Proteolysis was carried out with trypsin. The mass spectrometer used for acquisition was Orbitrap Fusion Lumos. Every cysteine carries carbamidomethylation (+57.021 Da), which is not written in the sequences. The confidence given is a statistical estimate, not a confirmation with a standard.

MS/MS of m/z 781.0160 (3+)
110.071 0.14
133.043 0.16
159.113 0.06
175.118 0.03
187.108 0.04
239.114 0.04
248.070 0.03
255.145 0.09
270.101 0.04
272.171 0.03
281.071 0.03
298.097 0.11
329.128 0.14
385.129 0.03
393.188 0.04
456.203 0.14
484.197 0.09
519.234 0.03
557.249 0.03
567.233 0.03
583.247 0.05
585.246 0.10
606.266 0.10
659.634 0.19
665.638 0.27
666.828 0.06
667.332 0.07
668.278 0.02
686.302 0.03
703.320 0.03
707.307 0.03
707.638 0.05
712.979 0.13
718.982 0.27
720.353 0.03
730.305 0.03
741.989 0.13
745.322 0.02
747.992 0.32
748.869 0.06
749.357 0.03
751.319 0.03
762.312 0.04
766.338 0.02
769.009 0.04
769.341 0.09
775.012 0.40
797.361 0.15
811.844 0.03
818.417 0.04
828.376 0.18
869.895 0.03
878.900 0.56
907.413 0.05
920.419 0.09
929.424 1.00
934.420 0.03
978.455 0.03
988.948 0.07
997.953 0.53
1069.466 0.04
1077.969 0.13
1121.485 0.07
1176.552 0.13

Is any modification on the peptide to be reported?
None to report.

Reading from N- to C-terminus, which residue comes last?
Arginine (R).

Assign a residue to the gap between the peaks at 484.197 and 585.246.
The gap equals 101.049 and corresponds to threonine (T), which has a residue mass of 101.048.

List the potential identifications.
- VSCHTTCYRPTCVISSCPR	confident, 99%

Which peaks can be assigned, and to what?
y(15)++ 929.424, y(14)++ 878.900, y(16)++ 997.953, precursor-H2O+++ 775.012, y(18)+++ 747.992, y(17)+++ 718.982, y(16)+++ 665.638, y(13)++ 828.376, Imm-C(cam) 133.043, b(3)-H2O 329.128, Imm-H 110.071, a(4) 456.203, y(10) 1176.552, y(17)++ 1077.969, CH internal 298.097, y(5) 606.266, b(5) 585.246, y(15)-H2O++ 920.419, b(4) 484.197, y(2)-NH3 255.145, y(16)-H2O++ 988.948, y(11)++ isotope 667.332, y(18)++ 1121.485, y(11)++ 666.828, a(2) 159.113, b(9)++ 583.247, b(2) 187.108, y(7) 818.417, HT internal 239.114, b(12)++ 762.312, CH-CO internal 270.101, y(14)-H2O++ 869.895, b(13)++ 811.844, SCH internal 385.129, b(5)-H2O 567.233, y(4) 519.234, y(2) 272.171, y(1) 175.118, a(5) 557.249, y(8) 978.455, SC internal 248.070, b(6)-H2O 668.278